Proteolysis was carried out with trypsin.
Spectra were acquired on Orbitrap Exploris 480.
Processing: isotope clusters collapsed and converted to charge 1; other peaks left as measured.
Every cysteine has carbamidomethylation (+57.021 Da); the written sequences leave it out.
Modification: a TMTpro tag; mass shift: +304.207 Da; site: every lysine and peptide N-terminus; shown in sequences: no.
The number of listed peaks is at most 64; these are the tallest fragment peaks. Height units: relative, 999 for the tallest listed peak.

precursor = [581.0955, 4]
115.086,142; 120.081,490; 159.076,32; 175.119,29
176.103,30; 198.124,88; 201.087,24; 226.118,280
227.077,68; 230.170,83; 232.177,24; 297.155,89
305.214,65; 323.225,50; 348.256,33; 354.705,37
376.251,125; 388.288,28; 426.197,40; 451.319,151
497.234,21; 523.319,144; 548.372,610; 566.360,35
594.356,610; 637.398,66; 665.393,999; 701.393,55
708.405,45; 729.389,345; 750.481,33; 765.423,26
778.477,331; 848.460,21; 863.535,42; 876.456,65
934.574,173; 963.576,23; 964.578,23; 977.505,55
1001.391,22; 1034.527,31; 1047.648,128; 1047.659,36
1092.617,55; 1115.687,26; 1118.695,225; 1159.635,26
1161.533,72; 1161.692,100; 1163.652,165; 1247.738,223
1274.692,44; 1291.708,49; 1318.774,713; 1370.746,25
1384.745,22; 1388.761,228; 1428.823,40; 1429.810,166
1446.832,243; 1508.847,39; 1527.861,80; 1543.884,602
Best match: AFAALPQAEALAAANKR (confident)
PTMs: only the fixed ones; Elemental formula: C92[13C]14H175N25[15N]4O28; Mass error: +0.7 ppm; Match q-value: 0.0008; Precursor neutral mass: 2320.353 Da
Peak assignments: 120.081 imm F; 175.119 y1; 198.124 internal-PQ-CO; 201.087 internal-AE; 226.118 internal-PQ; 297.155 internal-PQA; 305.214 intact tag; 348.256 a1; 376.251 b1; 426.197 internal-PQAE; 497.234 internal-PQAEA; 523.319 b2; 566.360 a3; 594.356 b3; 637.398 a4; 665.393 b4; 750.481 a5; 778.477 b5; 863.535 y5; 934.574 y6; 1047.659 y7; 1118.695 y8; 1247.738 y9; 1318.774 y10; 1428.823 y11-H2O; 1429.810 y11-NH3; 1446.832 y11; 1543.884 y12